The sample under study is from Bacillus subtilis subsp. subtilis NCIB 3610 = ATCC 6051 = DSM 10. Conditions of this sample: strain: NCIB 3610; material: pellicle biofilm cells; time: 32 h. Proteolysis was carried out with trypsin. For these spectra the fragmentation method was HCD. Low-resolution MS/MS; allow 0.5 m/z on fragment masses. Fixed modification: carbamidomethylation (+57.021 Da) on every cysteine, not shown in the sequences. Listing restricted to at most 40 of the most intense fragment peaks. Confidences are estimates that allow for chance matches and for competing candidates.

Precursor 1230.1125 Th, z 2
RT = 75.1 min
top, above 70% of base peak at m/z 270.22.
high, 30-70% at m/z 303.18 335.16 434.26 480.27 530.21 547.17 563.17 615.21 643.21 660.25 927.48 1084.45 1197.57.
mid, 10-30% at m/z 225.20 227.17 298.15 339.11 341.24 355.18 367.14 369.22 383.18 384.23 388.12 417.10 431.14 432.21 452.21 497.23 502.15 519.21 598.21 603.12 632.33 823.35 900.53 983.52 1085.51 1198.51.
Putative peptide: GVLLNYPEAAAYITCFIMEGAR
Chance of being right: 0.99
Also possible: none found
Monoisotopic mass: 2458.2025 Da; Error: +3.2 ppm; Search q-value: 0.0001; Taxon: Bacillus subtilis
Ions assigned:
y3 +GAR	303.18
y5 +ME	563.17
y7 +FI	823.35
y8 +C	983.52
y9 +T	1084.45
y10 +I	1197.57
y16²⁺	900.53
b3 +GVL	270.22
b4 +L	383.18
b5 +N	497.23
b6 +Y	660.25
b5-NH3	480.27
b6-NH3	643.21
a4	355.18
a6	632.33
y9 iso1	1085.51
y10 iso1	1198.51